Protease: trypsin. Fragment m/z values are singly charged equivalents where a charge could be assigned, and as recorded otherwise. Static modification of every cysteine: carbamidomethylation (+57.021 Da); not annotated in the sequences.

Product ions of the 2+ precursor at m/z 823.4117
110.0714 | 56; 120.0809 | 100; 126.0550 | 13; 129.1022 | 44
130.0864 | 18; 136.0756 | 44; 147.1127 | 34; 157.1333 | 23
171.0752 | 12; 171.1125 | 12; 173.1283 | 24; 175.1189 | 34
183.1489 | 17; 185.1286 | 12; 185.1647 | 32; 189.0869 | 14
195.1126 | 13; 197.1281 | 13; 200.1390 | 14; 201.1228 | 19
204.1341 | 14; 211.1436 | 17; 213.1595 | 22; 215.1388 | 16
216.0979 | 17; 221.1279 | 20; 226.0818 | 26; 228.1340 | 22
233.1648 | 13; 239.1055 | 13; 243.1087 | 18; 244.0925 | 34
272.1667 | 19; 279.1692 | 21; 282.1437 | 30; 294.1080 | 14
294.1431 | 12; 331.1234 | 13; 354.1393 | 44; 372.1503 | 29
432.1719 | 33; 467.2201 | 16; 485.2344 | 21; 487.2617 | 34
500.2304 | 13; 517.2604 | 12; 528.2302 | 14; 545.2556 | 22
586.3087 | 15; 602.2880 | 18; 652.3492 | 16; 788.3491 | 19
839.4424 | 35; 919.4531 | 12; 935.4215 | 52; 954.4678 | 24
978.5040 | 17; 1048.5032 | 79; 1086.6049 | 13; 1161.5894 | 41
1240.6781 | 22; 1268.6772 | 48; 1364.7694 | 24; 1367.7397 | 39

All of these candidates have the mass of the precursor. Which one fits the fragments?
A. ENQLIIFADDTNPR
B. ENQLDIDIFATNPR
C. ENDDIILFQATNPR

A
Matched b and y ions: 10 for A, 7 for B and 4 for C.

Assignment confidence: firm
Annotated peaks:
- imm. F, 120.08
- y9+, 1048.50
- y8+, 935.42
- b3-H2O+, 354.14
- y10+, 1161.59
- y1+, 175.12
- b2+, 244.09
- y4+, 487.26
- b3+, 372.15
- b2-H2O+, 226.08
- b4+, 485.23
- y7+, 788.35
- y5+, 602.29
- a2+, 216.10
- b4-H2O+, 467.22
- internal DTN, 331.12